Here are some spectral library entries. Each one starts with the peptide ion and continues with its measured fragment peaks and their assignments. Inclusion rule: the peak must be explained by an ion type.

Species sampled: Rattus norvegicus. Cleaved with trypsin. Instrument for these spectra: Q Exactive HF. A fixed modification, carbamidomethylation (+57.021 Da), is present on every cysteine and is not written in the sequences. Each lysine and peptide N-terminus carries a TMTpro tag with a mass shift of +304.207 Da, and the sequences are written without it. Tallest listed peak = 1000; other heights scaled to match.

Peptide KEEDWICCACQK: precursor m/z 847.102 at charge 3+
* 1110.629,1000 b4
* 1296.708,632 b5
* 1130.508,427 y6
* 1409.793,420 b6
* 451.320,304 y1
* 810.446,222 y4
* 1268.713,207 a5
* 970.477,207 y5
* 1569.824,195 b7
* 579.379,178 y2
* 1429.672,151 y8
* 1381.799,148 a6
* 1701.859,127 a8
* 1729.854,120 b8
* 305.214,96 whole tag
* 1800.891,92 b9
* 1541.828,91 a7
* 1243.592,91 y7
* 995.602,81 b3
* 737.517,78 b1
* 562.352,61 y2-NH3
* 866.559,58 b2
* 392.106,51 int. CCA
* 2088.975,45 b11
* 1544.701,35 y9
* 1113.483,34 y6-NH3
* 321.069,32 int. CC
Conf.: firm, 99%

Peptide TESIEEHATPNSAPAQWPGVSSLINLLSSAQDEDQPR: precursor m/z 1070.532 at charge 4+
* 2154.044,1000 b17
* 1967.963,905 b16
* 1132.487,717 y10
* 1671.815,408 b13
* 1245.571,377 y11
* 1045.455,355 y9
* 2126.049,274 a17
* 958.422,232 y8
* 2407.185,229 b20
* 2308.119,216 b19
* 1472.698,196 y13
* 887.385,192 y7
* 1839.906,184 b15
* 2563.240,175 b22-H2O
* 272.172,171 y2
* 400.231,161 y3
* 759.327,146 y6
* 3034.544,138 b26
* 1653.807,133 b13-H2O
* 2677.327,129 b23-NH3
* 159.092,118 W immonium
* 1302.651,116 b9
* 1939.968,114 a16
* 644.301,113 y5
* 2379.185,109 a20
* 2694.333,102 b23
* 2137.024,93 b17-NH3
* 1358.655,82 y12
* 254.148,80 int. PGV
* 1600.778,78 b12
* 2581.249,76 b22
* 297.156,70 int. PAQ
* 1114.469,68 y10-H2O
* 155.082,67 int. PG
* 1585.781,65 y14
* 228.134,64 int. IN
* 1643.817,61 y31^2
* 1950.949,60 b16-NH3
* 2807.418,56 b24
* 175.119,54 y1
* 341.183,52 int. PGVS
* 1227.558,52 y11-H2O
Conf.: firm, 99%

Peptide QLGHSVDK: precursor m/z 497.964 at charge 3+
* 110.071,1000 H immonium
* 603.379,918 b3
* 712.443,458 a4
* 566.347,425 y2
* 752.448,419 y4
* 433.273,323 b1
* 740.438,322 b4
* 827.470,282 b5
* 665.416,257 y3
* 451.320,255 y1
* 809.459,239 b5-H2O
* 546.357,219 b2
* 799.475,133 a5
* 1491.878,103 parent
* 167.093,100 int. GH-CO
* 1041.563,100 b7
* 889.506,92 y5
* 305.215,78 whole tag
* 405.278,61 a1
* 871.496,59 y5-H2O
* 946.529,57 y6
* 518.363,54 a2
* 225.098,50 int. HS
* 908.527,39 b6-H2O
* 734.438,38 y4-H2O
* 195.088,37 int. GH
* 1023.554,36 b7-H2O
* 575.385,20 a3
* 207.088,20 int. HS-H2O
* 282.120,17 int. GHS
Conf.: firm, 99%

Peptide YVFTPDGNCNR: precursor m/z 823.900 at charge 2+
* 1646.792,1000 parent
* 620.257,882 y5
* 468.278,263 b1
* 1080.454,191 y9
* 1179.521,191 y10
* 832.337,186 y7
* 815.462,171 b4
* 567.346,170 b2
* 714.415,160 b3
* 1027.543,113 b6
* 440.283,99 a1
* 815.311,92 y7-NH3
* 933.384,87 y8
* 175.119,80 y1
* 305.215,76 whole tag
* 603.231,43 y5-NH3
* 539.352,35 a2
* 916.358,26 y8-NH3
* 272.135,26 y2-NH3
* 432.166,26 y3-NH3
* 546.209,25 y4-NH3
* 686.420,23 a3
* 718.257,23 y6-NH3
* 787.467,22 a4
* 797.451,22 b4-H2O
* 814.893,21 parent-H2O^2
* 289.162,20 y2
* 384.152,18 int. PDGN
* 158.093,17 y1-NH3
* 1063.428,17 y9-NH3
* 112.087,16 R-NH3 immonium
* 449.193,16 y3
* 735.284,15 y6
* 658.226,15 int. PDGNCN
Conf.: firm, 99%